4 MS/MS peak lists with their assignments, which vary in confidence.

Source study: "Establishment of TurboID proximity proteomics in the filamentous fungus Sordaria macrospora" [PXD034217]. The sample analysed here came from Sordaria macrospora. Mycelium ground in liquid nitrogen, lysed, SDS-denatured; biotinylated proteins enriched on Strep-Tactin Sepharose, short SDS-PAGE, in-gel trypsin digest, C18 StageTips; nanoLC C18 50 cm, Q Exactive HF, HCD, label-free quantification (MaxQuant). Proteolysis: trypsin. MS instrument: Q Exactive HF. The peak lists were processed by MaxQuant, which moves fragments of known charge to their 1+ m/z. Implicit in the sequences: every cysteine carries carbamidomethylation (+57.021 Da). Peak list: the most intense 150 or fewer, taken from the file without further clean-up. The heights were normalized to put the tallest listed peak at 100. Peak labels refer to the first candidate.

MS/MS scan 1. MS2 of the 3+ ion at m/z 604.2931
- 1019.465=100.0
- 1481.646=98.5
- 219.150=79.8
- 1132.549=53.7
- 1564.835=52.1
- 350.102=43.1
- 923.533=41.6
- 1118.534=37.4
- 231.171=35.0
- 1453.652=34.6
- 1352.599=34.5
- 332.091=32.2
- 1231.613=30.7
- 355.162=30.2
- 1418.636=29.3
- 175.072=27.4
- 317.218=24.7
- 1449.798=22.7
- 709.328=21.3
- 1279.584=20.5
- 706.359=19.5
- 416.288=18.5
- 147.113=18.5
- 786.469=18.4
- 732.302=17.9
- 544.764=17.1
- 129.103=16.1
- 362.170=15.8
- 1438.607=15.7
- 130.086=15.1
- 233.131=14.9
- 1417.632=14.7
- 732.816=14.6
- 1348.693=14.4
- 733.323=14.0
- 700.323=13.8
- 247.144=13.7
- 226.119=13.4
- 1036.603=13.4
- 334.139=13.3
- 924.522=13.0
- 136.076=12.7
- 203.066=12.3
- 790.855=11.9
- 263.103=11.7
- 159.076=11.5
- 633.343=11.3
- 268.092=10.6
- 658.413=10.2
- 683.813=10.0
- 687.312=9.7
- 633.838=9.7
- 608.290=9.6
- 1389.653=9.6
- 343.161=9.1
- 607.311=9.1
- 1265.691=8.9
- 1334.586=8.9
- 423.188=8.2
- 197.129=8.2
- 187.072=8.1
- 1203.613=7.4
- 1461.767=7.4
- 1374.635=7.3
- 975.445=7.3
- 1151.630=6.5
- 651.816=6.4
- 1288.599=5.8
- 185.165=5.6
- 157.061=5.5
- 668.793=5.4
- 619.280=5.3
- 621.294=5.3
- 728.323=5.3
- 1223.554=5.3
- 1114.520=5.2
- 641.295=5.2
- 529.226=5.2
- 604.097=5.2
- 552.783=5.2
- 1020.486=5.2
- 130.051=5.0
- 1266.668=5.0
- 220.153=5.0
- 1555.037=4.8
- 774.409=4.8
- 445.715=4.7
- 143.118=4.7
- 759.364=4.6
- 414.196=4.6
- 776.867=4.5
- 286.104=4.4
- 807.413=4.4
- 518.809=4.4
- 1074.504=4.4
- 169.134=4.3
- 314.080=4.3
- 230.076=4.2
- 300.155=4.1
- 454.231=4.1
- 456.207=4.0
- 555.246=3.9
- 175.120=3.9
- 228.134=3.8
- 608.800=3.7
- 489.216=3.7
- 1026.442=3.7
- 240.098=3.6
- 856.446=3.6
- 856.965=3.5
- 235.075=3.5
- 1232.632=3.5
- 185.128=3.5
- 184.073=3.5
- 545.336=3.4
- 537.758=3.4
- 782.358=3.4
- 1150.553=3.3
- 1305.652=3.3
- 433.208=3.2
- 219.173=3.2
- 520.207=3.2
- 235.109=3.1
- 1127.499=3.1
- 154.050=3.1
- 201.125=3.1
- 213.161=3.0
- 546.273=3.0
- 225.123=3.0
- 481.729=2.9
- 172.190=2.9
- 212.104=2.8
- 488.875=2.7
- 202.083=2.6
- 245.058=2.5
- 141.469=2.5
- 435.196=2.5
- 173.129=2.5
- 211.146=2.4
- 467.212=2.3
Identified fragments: -
Sequence: no reliable match
Observed mass: 1809.857 Da

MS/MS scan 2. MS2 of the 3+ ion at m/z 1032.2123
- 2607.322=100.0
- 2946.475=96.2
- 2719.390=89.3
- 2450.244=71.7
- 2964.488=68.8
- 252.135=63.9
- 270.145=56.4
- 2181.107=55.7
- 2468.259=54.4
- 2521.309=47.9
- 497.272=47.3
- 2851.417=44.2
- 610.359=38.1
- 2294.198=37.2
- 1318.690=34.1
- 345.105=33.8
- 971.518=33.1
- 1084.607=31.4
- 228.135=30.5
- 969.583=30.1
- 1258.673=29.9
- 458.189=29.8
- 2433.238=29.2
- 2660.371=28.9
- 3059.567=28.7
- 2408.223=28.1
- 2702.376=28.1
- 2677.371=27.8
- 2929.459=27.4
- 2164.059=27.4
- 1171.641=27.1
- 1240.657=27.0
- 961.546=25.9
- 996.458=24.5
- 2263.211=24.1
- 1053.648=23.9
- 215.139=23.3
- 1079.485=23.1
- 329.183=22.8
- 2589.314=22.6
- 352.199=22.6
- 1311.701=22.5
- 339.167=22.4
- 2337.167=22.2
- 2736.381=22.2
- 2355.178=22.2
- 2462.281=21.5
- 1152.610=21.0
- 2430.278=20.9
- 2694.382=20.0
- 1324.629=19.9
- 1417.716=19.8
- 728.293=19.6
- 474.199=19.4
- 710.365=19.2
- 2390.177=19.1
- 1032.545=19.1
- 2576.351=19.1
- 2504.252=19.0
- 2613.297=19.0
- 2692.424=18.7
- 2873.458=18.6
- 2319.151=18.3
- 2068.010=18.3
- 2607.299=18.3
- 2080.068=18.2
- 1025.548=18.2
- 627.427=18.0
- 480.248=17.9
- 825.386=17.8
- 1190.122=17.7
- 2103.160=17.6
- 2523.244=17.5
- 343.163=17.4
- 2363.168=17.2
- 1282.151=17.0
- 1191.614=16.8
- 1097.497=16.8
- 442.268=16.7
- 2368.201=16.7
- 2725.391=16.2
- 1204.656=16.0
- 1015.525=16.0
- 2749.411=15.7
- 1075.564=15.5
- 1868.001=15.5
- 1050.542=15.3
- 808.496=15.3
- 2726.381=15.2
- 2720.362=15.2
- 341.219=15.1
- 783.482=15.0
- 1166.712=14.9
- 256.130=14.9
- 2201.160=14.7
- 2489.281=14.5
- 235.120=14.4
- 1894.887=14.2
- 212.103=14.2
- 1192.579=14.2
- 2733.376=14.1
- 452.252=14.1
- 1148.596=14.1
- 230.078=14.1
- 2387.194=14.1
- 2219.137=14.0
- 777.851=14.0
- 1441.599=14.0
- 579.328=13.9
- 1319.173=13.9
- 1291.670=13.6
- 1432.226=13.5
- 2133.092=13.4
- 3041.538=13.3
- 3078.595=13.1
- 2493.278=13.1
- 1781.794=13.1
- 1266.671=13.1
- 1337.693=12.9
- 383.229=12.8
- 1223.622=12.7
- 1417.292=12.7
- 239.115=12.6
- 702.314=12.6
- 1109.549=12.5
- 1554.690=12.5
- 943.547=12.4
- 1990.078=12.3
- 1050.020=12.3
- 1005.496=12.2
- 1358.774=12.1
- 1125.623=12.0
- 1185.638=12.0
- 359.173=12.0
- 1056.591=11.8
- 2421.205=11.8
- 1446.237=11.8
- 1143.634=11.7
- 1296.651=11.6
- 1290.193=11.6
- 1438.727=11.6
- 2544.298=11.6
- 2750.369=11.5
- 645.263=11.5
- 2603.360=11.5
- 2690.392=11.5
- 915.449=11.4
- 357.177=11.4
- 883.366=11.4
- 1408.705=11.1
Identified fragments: -
Sequence: unknown
Observed mass: 3093.615 Da

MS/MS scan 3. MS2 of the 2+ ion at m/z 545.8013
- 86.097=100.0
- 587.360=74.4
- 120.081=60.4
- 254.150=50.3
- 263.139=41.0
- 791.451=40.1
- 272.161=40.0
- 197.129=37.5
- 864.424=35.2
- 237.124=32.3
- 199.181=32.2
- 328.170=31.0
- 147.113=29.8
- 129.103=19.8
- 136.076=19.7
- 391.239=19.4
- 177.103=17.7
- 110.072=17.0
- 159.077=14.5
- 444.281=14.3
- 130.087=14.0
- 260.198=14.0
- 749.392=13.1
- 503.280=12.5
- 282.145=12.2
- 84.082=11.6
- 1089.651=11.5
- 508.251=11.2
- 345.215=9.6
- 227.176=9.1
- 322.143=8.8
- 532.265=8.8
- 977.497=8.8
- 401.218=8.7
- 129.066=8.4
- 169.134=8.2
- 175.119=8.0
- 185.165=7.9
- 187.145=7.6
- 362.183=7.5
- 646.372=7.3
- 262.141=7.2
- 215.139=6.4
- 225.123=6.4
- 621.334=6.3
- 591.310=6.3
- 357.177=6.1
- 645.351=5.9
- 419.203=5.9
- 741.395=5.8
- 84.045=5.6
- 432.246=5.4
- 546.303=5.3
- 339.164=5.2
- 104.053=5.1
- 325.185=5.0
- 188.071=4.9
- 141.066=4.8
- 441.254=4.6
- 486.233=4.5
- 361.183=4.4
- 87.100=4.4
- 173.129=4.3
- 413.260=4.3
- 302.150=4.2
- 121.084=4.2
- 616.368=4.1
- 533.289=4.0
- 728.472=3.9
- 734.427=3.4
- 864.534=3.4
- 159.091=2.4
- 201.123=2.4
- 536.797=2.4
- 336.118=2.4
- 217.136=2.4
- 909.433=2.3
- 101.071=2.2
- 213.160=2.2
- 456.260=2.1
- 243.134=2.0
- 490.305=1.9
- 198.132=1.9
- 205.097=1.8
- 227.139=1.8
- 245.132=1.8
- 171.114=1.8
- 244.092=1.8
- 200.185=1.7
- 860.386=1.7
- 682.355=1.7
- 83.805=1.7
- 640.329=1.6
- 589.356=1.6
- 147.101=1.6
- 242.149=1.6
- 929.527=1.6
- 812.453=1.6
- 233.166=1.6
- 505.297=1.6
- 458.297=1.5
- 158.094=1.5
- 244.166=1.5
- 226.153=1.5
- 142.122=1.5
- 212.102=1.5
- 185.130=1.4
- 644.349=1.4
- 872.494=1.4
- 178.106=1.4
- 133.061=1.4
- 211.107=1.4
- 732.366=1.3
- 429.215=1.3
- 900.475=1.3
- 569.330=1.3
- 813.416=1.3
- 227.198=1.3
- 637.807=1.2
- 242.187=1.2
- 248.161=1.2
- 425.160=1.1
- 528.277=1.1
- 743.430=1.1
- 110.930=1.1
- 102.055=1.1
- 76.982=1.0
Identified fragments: 175.119 (y1 +R); 361.183 (y3 +GE); 508.251 (y4 +F); 621.334 (y5 +L); 749.392 (y6 +Q); 864.424 (y7 +D); 977.497 (y8 +L); 227.176 (b2 +IL); 158.094 (y1-NH3); 732.366 (y6-NH3); 199.181 (a2); 536.797 (precursor-H2O++); 357.177 (LDQ internal); 84.045 (imm(E-H2O)); 86.097 (imm(L/I)); 101.071 (imm(Q)); 102.055 (imm(E)); 120.081 (imm(F)); 87.100 (imm(L/I) 13C); 121.084 (imm(F) 13C); 200.185 (a2 13C)
Sequence: ILDQLFGER 80%
Observed mass: 1089.588 Da

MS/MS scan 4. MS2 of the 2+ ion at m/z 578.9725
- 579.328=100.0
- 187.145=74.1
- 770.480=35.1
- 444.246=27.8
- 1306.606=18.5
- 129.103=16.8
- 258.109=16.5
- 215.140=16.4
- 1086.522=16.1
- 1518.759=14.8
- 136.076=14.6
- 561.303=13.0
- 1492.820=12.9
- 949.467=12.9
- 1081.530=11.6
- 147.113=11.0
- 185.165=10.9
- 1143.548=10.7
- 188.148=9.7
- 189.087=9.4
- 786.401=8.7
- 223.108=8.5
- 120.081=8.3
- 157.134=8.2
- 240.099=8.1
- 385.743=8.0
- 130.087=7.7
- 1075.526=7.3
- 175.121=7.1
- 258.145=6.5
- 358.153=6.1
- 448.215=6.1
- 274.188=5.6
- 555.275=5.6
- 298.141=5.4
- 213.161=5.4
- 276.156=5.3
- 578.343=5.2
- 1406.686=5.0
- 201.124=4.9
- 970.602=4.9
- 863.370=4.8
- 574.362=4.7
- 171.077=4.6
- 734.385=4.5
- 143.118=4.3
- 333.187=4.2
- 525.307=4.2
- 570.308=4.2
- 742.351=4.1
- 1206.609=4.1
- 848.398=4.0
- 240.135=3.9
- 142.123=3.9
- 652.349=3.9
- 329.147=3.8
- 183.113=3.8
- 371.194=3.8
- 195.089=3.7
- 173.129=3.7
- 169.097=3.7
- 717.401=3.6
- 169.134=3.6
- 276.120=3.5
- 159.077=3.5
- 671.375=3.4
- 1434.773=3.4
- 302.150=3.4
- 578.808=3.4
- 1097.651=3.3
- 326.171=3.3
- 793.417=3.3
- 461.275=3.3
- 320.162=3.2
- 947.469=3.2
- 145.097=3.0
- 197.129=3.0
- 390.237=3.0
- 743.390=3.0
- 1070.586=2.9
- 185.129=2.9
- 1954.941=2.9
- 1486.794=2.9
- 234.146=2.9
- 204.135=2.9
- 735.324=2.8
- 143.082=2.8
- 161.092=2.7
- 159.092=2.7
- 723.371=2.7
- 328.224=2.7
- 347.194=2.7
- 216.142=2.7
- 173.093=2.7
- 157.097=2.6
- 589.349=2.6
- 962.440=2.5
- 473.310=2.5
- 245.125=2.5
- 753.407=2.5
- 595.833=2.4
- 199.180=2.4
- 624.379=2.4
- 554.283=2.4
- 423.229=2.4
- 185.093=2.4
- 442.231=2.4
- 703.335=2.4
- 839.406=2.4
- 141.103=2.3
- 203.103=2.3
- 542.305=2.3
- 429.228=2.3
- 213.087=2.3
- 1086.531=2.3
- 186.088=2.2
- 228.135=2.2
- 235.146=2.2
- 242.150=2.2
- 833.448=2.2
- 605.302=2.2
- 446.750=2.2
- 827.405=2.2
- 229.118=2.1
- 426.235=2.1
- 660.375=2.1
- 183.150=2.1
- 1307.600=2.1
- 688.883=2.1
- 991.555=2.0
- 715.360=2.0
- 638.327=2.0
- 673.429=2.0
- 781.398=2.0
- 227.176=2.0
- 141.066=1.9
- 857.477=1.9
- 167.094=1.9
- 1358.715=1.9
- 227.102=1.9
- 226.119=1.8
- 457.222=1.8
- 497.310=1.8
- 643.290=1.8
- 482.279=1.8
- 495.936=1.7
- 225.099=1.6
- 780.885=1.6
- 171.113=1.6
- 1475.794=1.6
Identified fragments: -
Sequence: not identified
Observed mass: 1155.930 Da